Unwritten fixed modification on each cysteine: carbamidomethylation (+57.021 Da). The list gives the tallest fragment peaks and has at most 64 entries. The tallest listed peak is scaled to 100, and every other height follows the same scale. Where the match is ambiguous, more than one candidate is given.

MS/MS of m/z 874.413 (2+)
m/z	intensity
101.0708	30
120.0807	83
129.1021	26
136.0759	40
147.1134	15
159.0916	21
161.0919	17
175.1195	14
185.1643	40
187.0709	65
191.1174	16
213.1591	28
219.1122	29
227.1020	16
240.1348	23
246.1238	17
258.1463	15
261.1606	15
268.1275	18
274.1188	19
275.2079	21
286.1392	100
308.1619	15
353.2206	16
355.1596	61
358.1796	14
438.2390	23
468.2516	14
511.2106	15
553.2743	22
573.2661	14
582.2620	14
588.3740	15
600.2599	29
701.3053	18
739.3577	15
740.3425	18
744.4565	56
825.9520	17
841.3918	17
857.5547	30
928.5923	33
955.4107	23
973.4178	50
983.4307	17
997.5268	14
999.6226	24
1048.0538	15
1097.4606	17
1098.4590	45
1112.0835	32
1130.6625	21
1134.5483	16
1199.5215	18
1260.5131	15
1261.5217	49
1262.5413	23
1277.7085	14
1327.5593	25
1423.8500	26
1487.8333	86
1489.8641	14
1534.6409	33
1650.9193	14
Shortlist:
#1 ELGGDGATGTNPEQLFAA	90%
Elemental formula: C74H114N20O29
Calculated mass: 1746.8061 Da
Matched intensity: 19%
Backbone bonds with an ion: 7 of 17
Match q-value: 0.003
Measured neutral mass: 1746.811 Da
Labelled peaks: 120.0807 is imm. F, 973.4178 is b11, 101.0708 is imm. Q, 600.2599 is b7, 1327.5593 is b14, 955.4107 is b11-H2O, 701.3053 is b8, 1199.5215 is b13, 161.0919 is y2, 511.2106 is b6-H2O, 308.1619 is y3

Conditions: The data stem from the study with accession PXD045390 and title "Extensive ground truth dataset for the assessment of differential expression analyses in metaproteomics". The digest was prepared with trypsin. The spectra come from Orbitrap Exploris 480, and fragmentation was by HCD.